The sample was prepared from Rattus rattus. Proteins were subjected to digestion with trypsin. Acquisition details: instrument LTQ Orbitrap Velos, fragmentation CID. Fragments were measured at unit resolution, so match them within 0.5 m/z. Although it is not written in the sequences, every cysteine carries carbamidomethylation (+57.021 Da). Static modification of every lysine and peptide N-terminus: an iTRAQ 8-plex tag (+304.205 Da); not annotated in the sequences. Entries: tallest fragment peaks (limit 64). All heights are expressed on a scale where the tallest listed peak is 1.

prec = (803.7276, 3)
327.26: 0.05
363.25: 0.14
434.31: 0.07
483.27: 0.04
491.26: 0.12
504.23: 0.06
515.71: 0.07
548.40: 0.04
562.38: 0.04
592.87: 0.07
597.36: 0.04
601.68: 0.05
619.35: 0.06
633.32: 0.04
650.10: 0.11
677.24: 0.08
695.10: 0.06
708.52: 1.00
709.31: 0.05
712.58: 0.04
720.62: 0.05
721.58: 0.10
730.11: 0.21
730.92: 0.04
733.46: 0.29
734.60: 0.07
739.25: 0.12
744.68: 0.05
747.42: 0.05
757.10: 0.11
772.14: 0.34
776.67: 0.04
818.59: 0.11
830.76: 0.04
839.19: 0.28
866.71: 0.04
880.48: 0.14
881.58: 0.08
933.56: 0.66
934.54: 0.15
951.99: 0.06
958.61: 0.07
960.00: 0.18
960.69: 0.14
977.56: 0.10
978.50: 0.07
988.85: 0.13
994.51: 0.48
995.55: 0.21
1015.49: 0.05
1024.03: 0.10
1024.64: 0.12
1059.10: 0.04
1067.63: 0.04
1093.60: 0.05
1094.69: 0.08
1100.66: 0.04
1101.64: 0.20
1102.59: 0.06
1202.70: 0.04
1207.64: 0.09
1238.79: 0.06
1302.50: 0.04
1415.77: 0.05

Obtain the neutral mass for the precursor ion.
It comes to 2408.161 Da, via (m/z − 1.00728) × 3.

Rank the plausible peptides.
AQENADPATNVNFNQGASTR
Estimated confidence: 0.99

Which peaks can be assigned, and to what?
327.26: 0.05 [?]
363.25: 0.14 [y3]
434.31: 0.07 [y4]
483.27: 0.04 [?]
491.26: 0.12 [y5]
504.23: 0.06 [b2]
515.71: 0.07 [?]
548.40: 0.04 [?]
562.38: 0.04 [?]
592.87: 0.07 [?]
597.36: 0.04 [?]
601.68: 0.05 [?]
619.35: 0.06 [y6]
633.32: 0.04 [b3]
650.10: 0.11 [b10-H2O++]
677.24: 0.08 [?]
695.10: 0.06 [?]
708.52: 1.00 [b11++]
709.31: 0.05 [?]
712.58: 0.04 [?]
720.62: 0.05 [?]
721.58: 0.10 [?]
730.11: 0.21 [y14-H2O++]
730.92: 0.04 [?]
733.46: 0.29 [y7]
734.60: 0.07 [y7 iso1]
739.25: 0.12 [y14++]
744.68: 0.05 [?]
747.42: 0.05 [b4]
757.10: 0.11 [?]
772.14: 0.34 [?]
776.67: 0.04 [?]
818.59: 0.11 [b5]
830.76: 0.04 [?]
839.19: 0.28 [b13++]
866.71: 0.04 [?]
880.48: 0.14 [y8]
881.58: 0.08 [y8 iso1]
933.56: 0.66 [b6]
934.54: 0.15 [b6 iso1]
951.99: 0.06 [?]
958.61: 0.07 [?]
960.00: 0.18 [b15++]
960.69: 0.14 [?]
977.56: 0.10 [y9-NH3]
978.50: 0.07 [y9-NH3 iso1]
988.85: 0.13 [b16++]
994.51: 0.48 [y9]
995.55: 0.21 [y9 iso1]
1015.49: 0.05 [?]
1024.03: 0.10 [b17++]
1024.64: 0.12 [?]
1059.10: 0.04 [?]
1067.63: 0.04 [b18++]
1093.60: 0.05 [y10]
1094.69: 0.08 [?]
1100.66: 0.04 [?]
1101.64: 0.20 [b8]
1102.59: 0.06 [b8 iso1]
1202.70: 0.04 [b9]
1207.64: 0.09 [y11]
1238.79: 0.06 [?]
1302.50: 0.04 [?]
1415.77: 0.05 [b11]

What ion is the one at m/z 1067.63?
mz=1067.63; ion=b18++; description=the first 18 residues (AQENADPATNVNFNQGAS), charge 2+